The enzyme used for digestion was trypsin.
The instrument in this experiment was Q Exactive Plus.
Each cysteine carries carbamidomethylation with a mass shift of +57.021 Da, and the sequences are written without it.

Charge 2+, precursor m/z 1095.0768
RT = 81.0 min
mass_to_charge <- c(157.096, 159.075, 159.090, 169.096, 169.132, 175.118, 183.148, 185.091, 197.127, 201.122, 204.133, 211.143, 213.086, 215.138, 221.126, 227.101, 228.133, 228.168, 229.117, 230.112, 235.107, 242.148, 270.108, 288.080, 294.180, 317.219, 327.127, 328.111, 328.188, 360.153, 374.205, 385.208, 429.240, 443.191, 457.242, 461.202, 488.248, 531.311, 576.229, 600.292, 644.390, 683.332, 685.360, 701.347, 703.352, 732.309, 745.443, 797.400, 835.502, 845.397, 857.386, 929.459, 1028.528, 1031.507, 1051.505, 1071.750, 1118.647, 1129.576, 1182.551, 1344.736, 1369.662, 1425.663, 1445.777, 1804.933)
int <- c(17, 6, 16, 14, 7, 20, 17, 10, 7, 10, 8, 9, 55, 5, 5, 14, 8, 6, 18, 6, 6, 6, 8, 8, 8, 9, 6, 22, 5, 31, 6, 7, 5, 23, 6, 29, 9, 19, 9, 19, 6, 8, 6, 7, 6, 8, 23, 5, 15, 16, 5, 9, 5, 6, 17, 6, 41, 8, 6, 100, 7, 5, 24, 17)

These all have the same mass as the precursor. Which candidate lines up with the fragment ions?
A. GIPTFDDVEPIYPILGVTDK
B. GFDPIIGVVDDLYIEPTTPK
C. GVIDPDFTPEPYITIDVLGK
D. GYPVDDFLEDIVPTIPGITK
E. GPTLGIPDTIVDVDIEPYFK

Answer C: GVIDPDFTPEPYITIDVLGK. Matching the b and y ions to the spectrum gives 4 for A, 0 for B, 12 for C, 0 for D and 3 for E.

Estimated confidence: 99%
Assignments:
b2: 157.10
y2: 204.13
y3: 317.22
internal DPD: 328.11
internal VID: 328.19
internal PDF: 360.15
internal PYI: 374.21
b4: 385.21
internal PDFT: 461.20
y5: 531.31
y6: 644.39
internal PEPYIT: 701.35
y7: 745.44
b8: 845.40
y10: 1118.65
y12: 1344.74
y13: 1445.78
y16: 1804.93